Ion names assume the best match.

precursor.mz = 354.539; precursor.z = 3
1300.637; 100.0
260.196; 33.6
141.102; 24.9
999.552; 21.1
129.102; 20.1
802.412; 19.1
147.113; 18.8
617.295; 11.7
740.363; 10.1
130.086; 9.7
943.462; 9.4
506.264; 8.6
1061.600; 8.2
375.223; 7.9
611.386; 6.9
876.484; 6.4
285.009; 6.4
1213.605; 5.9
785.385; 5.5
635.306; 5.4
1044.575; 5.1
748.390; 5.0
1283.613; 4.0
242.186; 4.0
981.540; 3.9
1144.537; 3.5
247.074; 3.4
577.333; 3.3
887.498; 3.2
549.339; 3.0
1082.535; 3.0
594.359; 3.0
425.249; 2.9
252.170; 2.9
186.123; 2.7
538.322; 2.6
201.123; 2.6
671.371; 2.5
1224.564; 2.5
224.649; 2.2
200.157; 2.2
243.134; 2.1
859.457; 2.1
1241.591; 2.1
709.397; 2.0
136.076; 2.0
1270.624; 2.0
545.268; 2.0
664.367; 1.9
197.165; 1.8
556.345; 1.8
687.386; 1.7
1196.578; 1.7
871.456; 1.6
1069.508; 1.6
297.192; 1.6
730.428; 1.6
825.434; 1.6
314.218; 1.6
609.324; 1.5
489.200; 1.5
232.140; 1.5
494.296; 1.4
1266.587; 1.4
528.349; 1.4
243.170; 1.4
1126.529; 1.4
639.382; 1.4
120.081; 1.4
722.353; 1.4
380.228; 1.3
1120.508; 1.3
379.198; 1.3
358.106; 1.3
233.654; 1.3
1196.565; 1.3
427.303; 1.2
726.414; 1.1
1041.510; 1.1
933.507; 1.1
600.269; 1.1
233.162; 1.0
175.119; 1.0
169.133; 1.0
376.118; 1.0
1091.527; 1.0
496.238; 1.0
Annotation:
y1 +K: 147.113
y2 +L: 260.196
y3 +D: 375.223
y4 +M: 506.264
y5 +E: 635.306
y6 +L: 748.390
y7 +K: 876.484
b1 +(cam)-K: 186.123
b2 +K: 314.218
b3 +L: 427.303
b4 +E: 556.345
b5 +M: 687.386
b6 +D: 802.412
y1-H2O: 129.102
y1-NH3: 130.086
y2-H2O: 242.186
y2-NH3: 243.170
y5-H2O: 617.295
y7-NH3: 859.457
b2-NH3: 297.192
b6-NH3: 785.385
a4: 528.349
prec: 1061.600
int EMD-H2O: 358.106
int EMD: 376.118
int LEMD: 489.200
Proposed peptide: (cam)-KKLEMDLK - medium / K(cam)KLEMDLK - very low

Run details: The sample material stems from Mus musculus. The sample: material: CD4+ effector T cells; extract: Strep-Tactin affinity purification of PD-1 complexes. The enzyme used for digestion was trypsin. Which instrument? Orbitrap Fusion Lumos. The software merged each recognised isotope cluster into one peak at charge 1.